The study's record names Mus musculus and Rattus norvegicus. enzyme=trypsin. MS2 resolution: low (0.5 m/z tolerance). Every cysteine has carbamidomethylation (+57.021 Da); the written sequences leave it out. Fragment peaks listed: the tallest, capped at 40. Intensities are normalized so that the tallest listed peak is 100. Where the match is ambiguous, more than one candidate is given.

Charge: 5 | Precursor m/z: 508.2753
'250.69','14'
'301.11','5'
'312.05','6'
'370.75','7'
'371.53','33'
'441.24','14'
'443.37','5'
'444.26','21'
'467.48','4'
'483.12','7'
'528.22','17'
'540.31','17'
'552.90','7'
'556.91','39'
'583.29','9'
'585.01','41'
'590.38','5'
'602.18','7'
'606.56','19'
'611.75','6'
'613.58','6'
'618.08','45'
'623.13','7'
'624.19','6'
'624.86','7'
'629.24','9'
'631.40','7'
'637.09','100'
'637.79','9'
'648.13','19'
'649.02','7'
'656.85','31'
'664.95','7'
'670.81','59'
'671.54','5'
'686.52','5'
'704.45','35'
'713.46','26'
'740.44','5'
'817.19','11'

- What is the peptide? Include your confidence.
  GGDKAVTGVERIELPQFSIVEHR (99%)

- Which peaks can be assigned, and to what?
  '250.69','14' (unknown)
'301.11','5' (unknown)
'312.05','6' (y2)
'370.75','7' (y6²⁺)
'371.53','33' (unknown)
'441.24','14' (y3)
'443.37','5' (unknown)
'444.26','21' (y7²⁺)
'467.48','4' (unknown)
'483.12','7' (unknown)
'528.22','17' (b6)
'540.31','17' (y4)
'552.90','7' (unknown)
'556.91','39' (y9²⁺)
'583.29','9' (b12-H2O²⁺)
'585.01','41' (y14³⁺)
'590.38','5' (unknown)
'602.18','7' (unknown)
'606.56','19' (unknown)
'611.75','6' (unknown)
'613.58','6' (unknown)
'618.08','45' (y15³⁺)
'623.13','7' (unknown)
'624.19','6' (unknown)
'624.86','7' (unknown)
'629.24','9' (b7)
'631.40','7' (unknown)
'637.09','100' (y16³⁺)
'637.79','9' (unknown)
'648.13','19' (b13-H2O²⁺)
'649.02','7' (unknown)
'656.85','31' (b13²⁺)
'664.95','7' (unknown)
'670.81','59' (y17³⁺)
'671.54','5' (unknown)
'686.52','5' (b8)
'704.45','35' (unknown)
'713.46','26' (b14²⁺)
'740.44','5' (y6)
'817.19','11' (b16-H2O²⁺)